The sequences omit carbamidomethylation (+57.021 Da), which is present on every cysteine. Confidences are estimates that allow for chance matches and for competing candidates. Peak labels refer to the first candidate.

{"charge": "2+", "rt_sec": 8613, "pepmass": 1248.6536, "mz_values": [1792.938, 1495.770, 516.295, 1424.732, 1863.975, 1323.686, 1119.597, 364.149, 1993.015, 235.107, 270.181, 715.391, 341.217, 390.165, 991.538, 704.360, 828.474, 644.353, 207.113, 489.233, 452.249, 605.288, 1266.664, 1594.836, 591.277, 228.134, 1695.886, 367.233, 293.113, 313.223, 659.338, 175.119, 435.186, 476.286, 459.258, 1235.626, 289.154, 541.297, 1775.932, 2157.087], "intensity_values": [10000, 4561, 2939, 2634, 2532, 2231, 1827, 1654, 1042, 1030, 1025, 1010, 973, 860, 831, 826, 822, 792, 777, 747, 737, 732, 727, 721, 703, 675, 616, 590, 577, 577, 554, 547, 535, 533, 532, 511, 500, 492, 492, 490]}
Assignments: 1792.938 -> y17+; 1495.770 -> y14+; 516.295 -> y4+; 1424.732 -> y13+; 1863.975 -> y18+; 1323.686 -> y12+; 1119.597 -> y10+; 364.149 -> int. AYE; 1993.015 -> y19+; 235.107 -> int. AY; 270.181 -> b3+; 715.391 -> y6+; 341.217 -> b4+; 991.538 -> y8+; 704.360 -> b7+; 828.474 -> y7+; 644.353 -> y5+; 207.113 -> int. AY-CO; 1266.664 -> y11+; 1594.836 -> y15+; 228.134 -> int. GVA; 1695.886 -> y16+; 293.113 -> int. YE; 313.223 -> a4+; 175.119 -> y1+; 435.186 -> int. AYEA
Proposed sequence: LGVAYEAPTVATGFGAYLAQPLMR
Confidence: almost certain, 99%
Mods: none | Formula: C115H178N28O32S | Monoisotopic mass: 2495.2883 Da | Precursor error: +1.8 ppm | Matched intensity: 83% | Neutral mass: 2495.293 Da

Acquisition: Sample species: Dicentrarchus labrax. The sample: material: liver; time: 85 days of feeding. The proteins underwent trypsin digestion. Spectra from Q Exactive.